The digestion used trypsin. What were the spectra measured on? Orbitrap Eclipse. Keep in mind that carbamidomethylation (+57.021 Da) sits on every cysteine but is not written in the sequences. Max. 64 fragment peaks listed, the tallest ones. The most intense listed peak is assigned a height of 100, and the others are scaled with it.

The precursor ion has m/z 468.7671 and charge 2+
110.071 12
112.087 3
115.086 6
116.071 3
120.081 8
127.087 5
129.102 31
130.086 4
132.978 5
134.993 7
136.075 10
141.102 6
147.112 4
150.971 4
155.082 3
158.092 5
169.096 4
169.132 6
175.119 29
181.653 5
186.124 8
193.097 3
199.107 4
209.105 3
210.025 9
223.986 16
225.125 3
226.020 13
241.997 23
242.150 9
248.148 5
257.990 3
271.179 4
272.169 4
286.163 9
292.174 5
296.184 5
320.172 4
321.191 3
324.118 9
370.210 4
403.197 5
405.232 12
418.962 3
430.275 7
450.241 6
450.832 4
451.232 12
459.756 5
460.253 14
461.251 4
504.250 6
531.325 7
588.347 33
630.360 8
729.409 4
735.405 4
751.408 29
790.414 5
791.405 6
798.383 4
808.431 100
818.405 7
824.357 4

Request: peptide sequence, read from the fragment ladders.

The precursor ion (m/z 468.7671, charge 2+) has a neutral mass of 935.520 Da.

y ladder from the C-terminus, baseline water + proton = 19.018:
y1 175.119: +156.101 = R
y? 430.275: +255.156 = a gap that may be R + V (this step gives no order)
y? 531.325: +101.050 = T
y? 588.347: +57.022 = G
y? 751.408: +163.061 = Y
y? 808.431: +57.023 = G
MH+ - last y ion: 128.10 = K

From these steps alone: KGYGT[gap 255.156]R.

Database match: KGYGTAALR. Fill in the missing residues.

255.156 = AAL (calculated 255.158)
Peptide mass: 935.519 Da (calculated).

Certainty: 99%
Fragment annotation: 112.087: immonium R-NH3, 136.075: immonium Y, 158.092: y1-NH3+, 169.096: b2-NH3+, 175.119: y1+, 186.124: b2+, 271.179: y2-NH3+, 286.163: y6-NH3++, 321.191: a3+, 430.275: y4+, 460.253: p-NH3++, 531.325: y5+, 588.347: y6+, 751.408: y7+, 790.414: y8-H2O+, 791.405: y8-NH3+, 808.431: y8+